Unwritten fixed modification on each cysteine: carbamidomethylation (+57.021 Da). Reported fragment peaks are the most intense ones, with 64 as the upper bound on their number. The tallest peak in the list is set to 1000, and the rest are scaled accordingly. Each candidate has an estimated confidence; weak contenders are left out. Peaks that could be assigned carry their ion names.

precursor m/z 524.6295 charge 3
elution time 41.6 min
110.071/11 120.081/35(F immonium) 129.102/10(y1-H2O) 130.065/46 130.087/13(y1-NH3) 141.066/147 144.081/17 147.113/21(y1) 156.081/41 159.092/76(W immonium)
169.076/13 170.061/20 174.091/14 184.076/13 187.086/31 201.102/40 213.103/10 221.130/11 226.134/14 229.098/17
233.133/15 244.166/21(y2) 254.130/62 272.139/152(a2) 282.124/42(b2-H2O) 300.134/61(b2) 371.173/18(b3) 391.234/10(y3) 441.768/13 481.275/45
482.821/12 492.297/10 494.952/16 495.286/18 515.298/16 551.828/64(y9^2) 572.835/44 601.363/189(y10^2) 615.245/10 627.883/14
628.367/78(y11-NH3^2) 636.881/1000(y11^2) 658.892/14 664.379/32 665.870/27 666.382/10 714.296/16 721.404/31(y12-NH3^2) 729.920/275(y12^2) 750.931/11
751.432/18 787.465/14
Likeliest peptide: [Acetyl]-AWAVARLSQRFPK
Estimated probability: 0.99
PTMs: acetylation on the N-terminus; Theoretical neutral mass: 1570.8732 Da; Precursor error: -4.2 ppm; Matched intensity: 71%; From protein: Albumin (ALB, P02768); Species: Homo sapiens; Precursor neutral mass: 1570.867 Da; Stretches of unproven order: A5-R10

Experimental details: Sample organism: Homo sapiens. Proteins were subjected to digestion with trypsin. Fragmentation was carried out by HCD.